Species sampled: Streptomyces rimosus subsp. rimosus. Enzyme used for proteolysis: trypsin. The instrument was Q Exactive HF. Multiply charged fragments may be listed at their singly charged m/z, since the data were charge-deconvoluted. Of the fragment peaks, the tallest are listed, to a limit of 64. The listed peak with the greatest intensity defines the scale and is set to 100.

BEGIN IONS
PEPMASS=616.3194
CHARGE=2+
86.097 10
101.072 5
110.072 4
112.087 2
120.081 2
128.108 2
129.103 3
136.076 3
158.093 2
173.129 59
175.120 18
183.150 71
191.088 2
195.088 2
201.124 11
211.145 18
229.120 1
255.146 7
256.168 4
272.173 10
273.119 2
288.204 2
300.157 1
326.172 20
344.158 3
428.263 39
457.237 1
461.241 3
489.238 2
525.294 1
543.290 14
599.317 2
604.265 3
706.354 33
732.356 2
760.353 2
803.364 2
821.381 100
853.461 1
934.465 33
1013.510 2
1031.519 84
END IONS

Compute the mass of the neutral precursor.
1230.624 Da, from (m/z − 1.00728) × 2.

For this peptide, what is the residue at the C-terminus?
It is arginine (R).

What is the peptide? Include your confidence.
- TVPIDYDGVPR (0.99)

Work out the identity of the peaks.
86.097 L/I immonium, 112.087 R-NH3 immonium, 136.076 Y immonium, 158.093 y1-NH3, 173.129 a2, 175.120 y1, 183.150 PI-CO internal, 201.124 b2, 211.145 PI internal, 229.120 ID internal, 255.146 y2-NH3, 272.173 y2, 326.172 PID internal, 428.263 y4, 489.238 PIDY internal, 543.290 y5, 604.265 PIDYD internal, 706.354 y6, 803.364 y7-H2O, 821.381 y7, 934.465 y8, 1013.510 y9-H2O, 1031.519 y9

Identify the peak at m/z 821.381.
Identity of m/z 821.381: y7 - the last 7 residues (DYDGVPR), charge 1+.